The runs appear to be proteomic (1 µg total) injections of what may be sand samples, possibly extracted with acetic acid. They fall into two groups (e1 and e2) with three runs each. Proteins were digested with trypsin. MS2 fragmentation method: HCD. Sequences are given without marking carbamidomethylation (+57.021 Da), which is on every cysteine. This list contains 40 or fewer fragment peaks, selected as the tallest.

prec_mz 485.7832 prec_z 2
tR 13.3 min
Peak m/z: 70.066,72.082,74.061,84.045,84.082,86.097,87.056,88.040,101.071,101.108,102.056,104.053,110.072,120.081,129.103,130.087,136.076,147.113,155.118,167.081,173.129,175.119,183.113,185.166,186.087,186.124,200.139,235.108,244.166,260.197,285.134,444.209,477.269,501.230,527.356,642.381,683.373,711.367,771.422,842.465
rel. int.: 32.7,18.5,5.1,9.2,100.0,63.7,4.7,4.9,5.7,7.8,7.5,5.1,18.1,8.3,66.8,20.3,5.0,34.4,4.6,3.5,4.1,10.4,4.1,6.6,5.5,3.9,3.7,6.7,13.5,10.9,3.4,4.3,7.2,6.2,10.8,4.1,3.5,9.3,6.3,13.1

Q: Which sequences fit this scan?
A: KAEDGPLLK [very high, 99%]

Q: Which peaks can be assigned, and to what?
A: imm. K-NH3 = 84.08 | y1-H2O = 129.10 | imm. L/I = 86.10 | y1 = 147.11 | imm. P = 70.07 | y1-NH3 = 130.09 | y8 = 842.47 | y2 = 260.20 | y5 = 527.36 | b7 = 711.37 | imm. E-H2O = 84.05 | a1 = 101.11 | imm. E = 102.06 | prec-NH3++ = 477.27 | y7 = 771.42 | b5 = 501.23 | imm. D = 88.04 | b4 = 444.21 | y6 = 642.38 | b2-NH3 = 183.11 | b2 = 200.14 | a7 = 683.37

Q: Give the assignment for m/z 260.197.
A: Assignment for m/z 260.197: y2, i.e. the last 2 residues (LK), charge 1+.

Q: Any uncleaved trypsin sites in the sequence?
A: It contains 1, located after K1.

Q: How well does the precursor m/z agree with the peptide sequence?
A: m/z (calc) = 485.7820; error = +2.4 ppm.

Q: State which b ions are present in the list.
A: b2, b4, b5 and b7.